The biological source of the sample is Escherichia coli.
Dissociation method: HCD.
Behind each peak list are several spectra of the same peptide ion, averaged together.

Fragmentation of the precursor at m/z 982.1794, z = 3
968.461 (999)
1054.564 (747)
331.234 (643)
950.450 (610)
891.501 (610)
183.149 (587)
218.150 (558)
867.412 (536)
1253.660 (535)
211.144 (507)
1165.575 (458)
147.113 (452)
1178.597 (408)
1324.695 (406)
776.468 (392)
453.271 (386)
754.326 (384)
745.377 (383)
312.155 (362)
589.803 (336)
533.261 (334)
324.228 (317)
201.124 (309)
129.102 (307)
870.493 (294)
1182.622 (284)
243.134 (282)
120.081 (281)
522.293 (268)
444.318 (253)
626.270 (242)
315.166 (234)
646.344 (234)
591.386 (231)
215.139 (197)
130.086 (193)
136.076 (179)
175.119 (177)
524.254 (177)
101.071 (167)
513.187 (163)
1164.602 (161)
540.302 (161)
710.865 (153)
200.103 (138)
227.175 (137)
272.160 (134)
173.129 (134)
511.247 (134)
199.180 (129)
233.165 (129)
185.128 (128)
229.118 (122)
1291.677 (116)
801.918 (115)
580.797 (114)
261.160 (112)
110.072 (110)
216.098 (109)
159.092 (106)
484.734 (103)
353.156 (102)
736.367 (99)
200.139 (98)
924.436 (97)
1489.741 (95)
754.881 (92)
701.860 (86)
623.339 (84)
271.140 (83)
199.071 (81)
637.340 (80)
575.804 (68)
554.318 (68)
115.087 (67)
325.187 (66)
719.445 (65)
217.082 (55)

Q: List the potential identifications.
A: {"SQHC[+57.0215]LQLTPILESLAAQYN[+0.9840]GQFILAK": "99%"}

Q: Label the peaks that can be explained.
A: 101.07 = Imm-Q; 110.07 = Imm-H; 120.08 = Imm-F; 129.10 = y1-H2O; 130.09 = y1-NH3; 136.08 = Imm-Y; 147.11 = y1; 183.15 = int. PI-CO; 185.13 = int. LA; 199.07 = b2-NH3; 199.18 = int. IL-CO; 200.10 = int. AQ; 200.14 = y2-H2O; 201.12 = y2-NH3; 211.14 = int. PI; 215.14 = int. LT; 216.10 = b2; 217.08 = int. ES; 218.15 = y2; 227.18 = int. IL; 233.17 = int. FI-CO; 243.13 = int. LE; 261.16 = int. FI; 271.14 = int. AAQ; 272.16 = int. SLA; 324.23 = int. PIL; 331.23 = y3; 353.16 = b3; 444.32 = y4; 453.27 = int. PILE; 484.73 = b8^2+; 513.19 = b4; 524.25 = b9-H2O^2+; 533.26 = b9^2+; 540.30 = int. PILES; 580.80 = b10-H2O^2+; 589.80 = b10^2+; 591.39 = y5; 626.27 = b5; 637.34 = b11-H2O^2+; 646.34 = b11^2+; 701.86 = b12-H2O^2+; 710.87 = b12^2+; 719.45 = y6; 745.38 = b13-H2O^2+; 754.33 = b6; 776.47 = y7; 801.92 = b14-H2O^2+; 867.41 = b7; 891.50 = y8; 950.45 = b8-H2O; 968.46 = b8; 1054.56 = y9; 1178.60 = b10; 1182.62 = y10; 1253.66 = y11; 1291.68 = b11; 1324.70 = y12; 1489.74 = b13-H2O

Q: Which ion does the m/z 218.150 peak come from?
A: m/z: 218.150 | Ion: y2 | Description: the last 2 residues (AK), charge 1+

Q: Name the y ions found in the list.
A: y1, y2, y3, y4, y5, y6, y7, y8, y9, y10, y11 and y12.

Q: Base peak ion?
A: What appears at m/z 968.461 is b8, namely the first 8 residues (SQHCLQLT), charge 1+.